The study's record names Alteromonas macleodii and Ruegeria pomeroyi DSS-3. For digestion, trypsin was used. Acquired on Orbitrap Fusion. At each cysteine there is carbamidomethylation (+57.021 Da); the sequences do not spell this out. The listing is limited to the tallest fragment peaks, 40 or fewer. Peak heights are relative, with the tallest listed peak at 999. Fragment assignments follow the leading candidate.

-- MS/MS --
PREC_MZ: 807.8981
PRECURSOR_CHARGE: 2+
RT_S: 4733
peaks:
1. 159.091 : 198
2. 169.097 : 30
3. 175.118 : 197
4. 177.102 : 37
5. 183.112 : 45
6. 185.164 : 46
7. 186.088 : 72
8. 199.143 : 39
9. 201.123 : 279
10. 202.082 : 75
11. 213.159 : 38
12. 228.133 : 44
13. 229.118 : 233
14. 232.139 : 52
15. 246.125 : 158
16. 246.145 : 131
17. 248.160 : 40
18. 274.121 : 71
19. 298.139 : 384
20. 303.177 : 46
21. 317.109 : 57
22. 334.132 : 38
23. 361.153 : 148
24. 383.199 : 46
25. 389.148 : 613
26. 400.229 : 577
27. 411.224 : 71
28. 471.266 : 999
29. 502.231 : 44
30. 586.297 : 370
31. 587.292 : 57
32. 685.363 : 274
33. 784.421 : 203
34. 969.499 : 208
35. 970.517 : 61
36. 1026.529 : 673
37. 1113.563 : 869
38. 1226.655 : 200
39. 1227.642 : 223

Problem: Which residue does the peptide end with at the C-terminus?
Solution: R (arginine).

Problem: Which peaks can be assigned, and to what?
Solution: {"175.118": "y1", "232.139": "y2", "303.177": "y3", "400.229": "y4", "471.266": "y5", "586.297": "y6", "685.363": "y7", "1026.529": "y11", "1113.563": "y12", "1226.655": "y13", "229.118": "b2", "389.148": "b3", "502.231": "b4", "383.199": "y4-NH3", "201.123": "a2", "361.153": "a3", "169.097": "int AP", "186.088": "int GQ", "199.143": "int VV", "202.082": "int SGG", "228.133": "int QV", "246.125": "int LC-CO", "274.121": "int LC"}

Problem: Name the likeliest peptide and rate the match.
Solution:
- DLCLSGGQVVDAPAGR, secure, 99%

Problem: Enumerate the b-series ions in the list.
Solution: b2, b3 and b4.

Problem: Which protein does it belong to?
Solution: Alkylphosphonate utilization protein PhnM, putative (SPO0891, Q5LV11, Ruegeria pomeroyi), residues 23 to 38.

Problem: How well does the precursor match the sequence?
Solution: The m/z calculates to 807.8989, so the error is -0.9 ppm.

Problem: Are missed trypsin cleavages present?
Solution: No missed cleavages.